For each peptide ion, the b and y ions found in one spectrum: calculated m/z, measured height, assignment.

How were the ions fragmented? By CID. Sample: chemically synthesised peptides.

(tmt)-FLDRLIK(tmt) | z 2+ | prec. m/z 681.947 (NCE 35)
376.276 [51] [y(1)] 377.239 [24] [b(1)] 379.776 [69] [y(4)^2] 381.229 [3] [b(4)^2]
437.290 [5] [y(5)^2] 489.360 [14] [y(2)] 490.323 [8] [b(2)] 493.832 [7] [y(6)^2]
602.444 [30] [y(3)] 605.350 [100] [b(3)] 758.545 [88] [y(4)] 761.451 [11] [b(4)]
873.572 [5] [y(5)] 874.535 [8] [b(5)] 986.656 [28] [y(6)] 987.619 [32] [b(6)]

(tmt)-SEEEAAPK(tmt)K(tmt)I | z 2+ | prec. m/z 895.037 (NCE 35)
317.202 [3] [b(1)] 446.245 [11] [b(2)] 489.360 [7] [y(2)] 507.857 [5] [y(5)^2]
543.376 [8] [y(6)^2] 575.287 [19] [b(3)] 607.897 [8] [y(7)^2] 650.861 [5] [b(8)^2]
672.419 [7] [y(8)^2] 704.330 [37] [b(4)] 736.940 [4] [y(9)^2] 775.367 [47] [b(5)]
829.490 [60] [b(9)^2] 846.404 [71] [b(6)] 943.457 [100] [b(7)] 1014.708 [29] [y(5)]
1085.745 [28] [y(6)] 1214.787 [16] [y(7)] 1300.715 [6] [b(8)] 1343.830 [9] [y(8)]
1472.872 [4] [y(9)]

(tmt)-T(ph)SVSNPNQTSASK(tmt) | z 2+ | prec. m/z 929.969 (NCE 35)
376.276 [16] [y(1)] 411.184 [30] [b(1)] 425.745 [1] [y(6)^2] 463.308 [12] [y(2)]
482.767 [1] [y(7)^2] 498.216 [4] [b(2)] 531.293 [3] [y(8)^2] 534.345 [11] [y(3)]
588.315 [2] [y(9)^2] 597.285 [18] [b(3)] 621.377 [27] [y(4)] 631.831 [18] [y(10)^2]
681.365 [4] [y(11)^2] 684.317 [7] [b(4)] 722.425 [27] [y(5)] 724.881 [7] [y(12)^2]
798.360 [92] [b(5)] 850.483 [68] [y(6)] 895.412 [13] [b(6)] 964.526 [8] [y(7)]
1009.455 [11] [b(7)] 1061.579 [100] [y(8)] 1137.514 [7] [b(8)] 1175.622 [29] [y(9)]
1238.562 [2] [b(9)] 1262.654 [46] [y(10)] 1361.722 [8] [y(11)] 1396.631 [3] [b(11)]
1448.754 [54] [y(12)] 1483.663 [2] [b(12)]

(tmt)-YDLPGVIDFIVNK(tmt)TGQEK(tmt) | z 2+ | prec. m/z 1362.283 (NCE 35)
393.234 [1] [b(1)] 505.318 [5] [y(2)] 508.260 [70] [b(2)] 621.345 [39] [b(3)]
633.377 [2] [y(3)] 690.398 [7] [y(4)] 718.397 [5] [b(4)] 775.419 [13] [b(5)]
791.446 [12] [y(5)] 811.488 [23] [y(10)^2] 869.001 [7] [y(11)^2] 874.487 [20] [b(6)]
925.543 [6] [y(12)^2] 967.064 [4] [b(13)^2] 975.077 [4] [y(13)^2] 987.571 [21] [b(7)]
1003.588 [11] [y(14)^2] 1017.587 [3] [b(14)^2] 1046.098 [9] [b(15)^2] 1052.114 [37] [y(15)^2]
1102.598 [81] [b(8)] 1108.656 [100] [y(16)^2] 1110.127 [10] [b(16)^2] 1148.704 [26] [y(6)]
1166.170 [13] [y(17)^2] 1174.649 [21] [b(17)^2] 1249.667 [26] [b(9)] 1262.747 [45] [y(7)]
1361.815 [2] [y(8)] 1362.751 [6] [b(10)] 1461.819 [26] [b(11)] 1474.899 [20] [y(9)]
1575.862 [15] [b(12)] 1621.968 [93] [y(10)] 1736.995 [32] [y(11)] 1850.079 [23] [y(12)]
1933.120 [13] [b(13)] 1949.147 [3] [y(13)]

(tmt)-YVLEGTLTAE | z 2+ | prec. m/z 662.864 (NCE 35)
219.098 [25] [y(2)] 320.145 [38] [y(3)] 433.229 [38] [y(4)] 492.302 [25] [b(2)]
534.277 [12] [y(5)] 591.298 [50] [y(6)] 605.386 [63] [b(3)] 720.341 [25] [y(7)]
734.429 [25] [b(4)] 833.425 [12] [y(8)] 892.498 [50] [b(6)] 1005.582 [100] [b(7)]
1106.630 [75] [b(8)] 1177.667 [25] [b(9)]

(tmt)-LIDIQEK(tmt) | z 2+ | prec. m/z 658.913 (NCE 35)
343.254 [27] [b(1)] 376.276 [21] [y(1)] 456.338 [17] [b(2)] 487.790 [1] [y(6)^2]
505.318 [13] [y(2)] 571.365 [100] [b(3)] 633.377 [19] [y(3)] 684.449 [10] [b(4)]
746.461 [79] [y(4)] 812.508 [11] [b(5)] 861.488 [31] [y(5)] 941.551 [14] [b(6)]
974.572 [33] [y(6)]

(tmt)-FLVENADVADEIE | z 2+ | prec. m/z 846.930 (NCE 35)
261.145 [7] [y(2)] 377.239 [7] [b(1)] 490.323 [7] [b(2)] 505.214 [10] [y(4)]
576.251 [27] [y(5)] 589.391 [23] [b(3)] 675.320 [70] [y(6)] 718.434 [20] [b(4)]
790.346 [10] [y(7)] 832.477 [10] [b(5)] 903.514 [27] [b(6)] 975.427 [7] [y(9)]
1018.541 [23] [b(7)] 1104.469 [10] [y(10)] 1117.609 [100] [b(8)] 1188.646 [50] [b(9)]
1203.538 [7] [y(11)] 1303.673 [10] [b(10)] 1432.716 [37] [b(11)]

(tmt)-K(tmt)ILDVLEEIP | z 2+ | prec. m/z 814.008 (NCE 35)
514.349 [1] [b(5)^2] 570.891 [1] [b(6)^2] 635.413 [4] [b(7)^2] 699.392 [36] [y(6)]
700.512 [25] [b(2)] 756.476 [100] [b(9)^2] 928.623 [1] [b(4)]

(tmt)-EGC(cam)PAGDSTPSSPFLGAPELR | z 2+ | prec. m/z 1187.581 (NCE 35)
359.213 [5] [b(1)] 416.234 [3] [b(2)] 514.298 [9] [y(4)] 543.801 [8] [y(10)^2]
576.265 [25] [b(3)] 585.336 [3] [y(5)] 642.357 [12] [y(6)] 673.318 [11] [b(4)]
744.355 [14] [b(5)] 755.441 [6] [y(7)] 801.376 [8] [b(6)] 899.952 [3] [y(18)^2]
902.509 [3] [y(8)] 916.403 [100] [b(7)] 979.967 [2] [y(19)^2] 999.562 [31] [y(9)]
1003.435 [11] [b(8)] 1086.594 [20] [y(10)] 1104.483 [28] [b(9)] 1201.536 [3] [b(10)]
1270.679 [55] [y(12)] 1288.568 [6] [b(11)] 1371.727 [9] [y(13)] 1375.600 [9] [b(12)]
1458.759 [95] [y(14)] 1573.786 [5] [y(15)] 1619.721 [5] [b(14)] 1630.807 [12] [y(16)]
1701.844 [3] [y(17)] 1732.805 [6] [b(15)] 1789.826 [5] [b(16)] 1798.897 [26] [y(18)]
1860.864 [9] [b(17)]

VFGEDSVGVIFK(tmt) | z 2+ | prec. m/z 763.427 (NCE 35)
247.144 [2] [b(2)] 304.166 [1] [b(3)] 376.276 [62] [y(1)] 433.208 [21] [b(4)]
446.297 [1] [y(6)^2] 489.813 [12] [y(7)^2] 523.344 [93] [y(2)] 547.326 [3] [y(8)^2]
548.235 [12] [b(5)] 611.848 [3] [y(9)^2] 635.267 [14] [b(6)] 636.428 [95] [y(3)]
640.358 [19] [y(10)^2] 713.893 [13] [y(11)^2] 734.336 [49] [b(7)] 735.497 [100] [y(4)]
791.357 [10] [b(8)] 792.518 [89] [y(5)] 890.425 [37] [b(9)] 891.586 [32] [y(6)]
978.619 [14] [y(7)] 1003.509 [36] [b(10)] 1093.646 [9] [y(8)] 1150.578 [28] [b(11)]
1279.710 [8] [y(10)]

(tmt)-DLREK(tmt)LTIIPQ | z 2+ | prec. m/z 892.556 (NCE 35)
345.197 [2] [b(1)] 550.845 [1] [b(5)^2] 607.387 [1] [b(6)^2] 657.911 [14] [b(7)^2]
684.429 [1] [y(6)] 714.453 [54] [b(8)^2] 720.461 [43] [y(10)^2] 743.425 [2] [b(4)]
770.995 [100] [b(9)^2] 819.521 [5] [b(10)^2] 1041.687 [2] [y(7)] 1427.899 [4] [b(8)]
1439.915 [2] [y(10)] 1540.983 [19] [b(9)]